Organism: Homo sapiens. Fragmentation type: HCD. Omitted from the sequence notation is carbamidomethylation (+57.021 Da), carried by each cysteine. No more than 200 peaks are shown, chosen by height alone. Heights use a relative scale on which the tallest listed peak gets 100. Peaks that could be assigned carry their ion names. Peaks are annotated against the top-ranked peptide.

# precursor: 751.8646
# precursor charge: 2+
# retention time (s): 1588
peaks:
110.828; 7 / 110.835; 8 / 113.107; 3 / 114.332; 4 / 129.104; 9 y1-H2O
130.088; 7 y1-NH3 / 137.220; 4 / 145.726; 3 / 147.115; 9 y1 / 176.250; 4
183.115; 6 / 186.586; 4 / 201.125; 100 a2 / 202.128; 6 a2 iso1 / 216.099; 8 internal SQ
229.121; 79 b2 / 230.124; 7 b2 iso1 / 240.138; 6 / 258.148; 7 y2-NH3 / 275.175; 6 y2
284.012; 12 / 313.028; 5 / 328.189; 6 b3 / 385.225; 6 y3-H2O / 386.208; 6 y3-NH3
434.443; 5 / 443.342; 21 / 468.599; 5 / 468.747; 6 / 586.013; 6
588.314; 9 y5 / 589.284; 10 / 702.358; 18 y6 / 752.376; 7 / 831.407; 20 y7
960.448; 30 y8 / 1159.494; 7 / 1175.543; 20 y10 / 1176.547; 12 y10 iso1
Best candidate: DLVSQEENGQQQK - 0.99
Elemental formula: C60H99N19O26; Monoisotopic mass: 1501.7009 Da; Neutral mass: 1501.715 Da; Residues whose order the peaks leave open: D1-L2, S4-Q5, G9-Q11